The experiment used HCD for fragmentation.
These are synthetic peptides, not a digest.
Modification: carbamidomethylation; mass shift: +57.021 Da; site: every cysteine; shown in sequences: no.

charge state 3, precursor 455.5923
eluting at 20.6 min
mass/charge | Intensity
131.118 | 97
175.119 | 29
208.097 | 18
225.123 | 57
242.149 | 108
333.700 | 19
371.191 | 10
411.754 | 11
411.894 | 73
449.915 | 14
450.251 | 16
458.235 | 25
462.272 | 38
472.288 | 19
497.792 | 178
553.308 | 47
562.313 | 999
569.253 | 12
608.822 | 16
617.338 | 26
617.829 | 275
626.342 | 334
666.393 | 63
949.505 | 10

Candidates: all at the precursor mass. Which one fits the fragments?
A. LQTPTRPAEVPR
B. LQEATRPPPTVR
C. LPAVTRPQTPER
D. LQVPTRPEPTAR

B, which is LQEATRPPPTVR.

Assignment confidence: 99%
Peak assignments: 175.119 (y1); 225.123 (b2-NH3); 242.149 (b2); 333.700 (y6++); 371.191 (b3); 411.754 (y7++); 449.915 (prec-NH3+++); 450.251 (prec-NH3+++ isotope); 458.235 (int. EATR); 462.272 (y8++); 472.288 (y4); 497.792 (y9++); 553.308 (y10-H2O++); 562.313 (y10++); 617.338 (y11-H2O++); 617.829 (y11-NH3++); 626.342 (y11++); 666.393 (y6)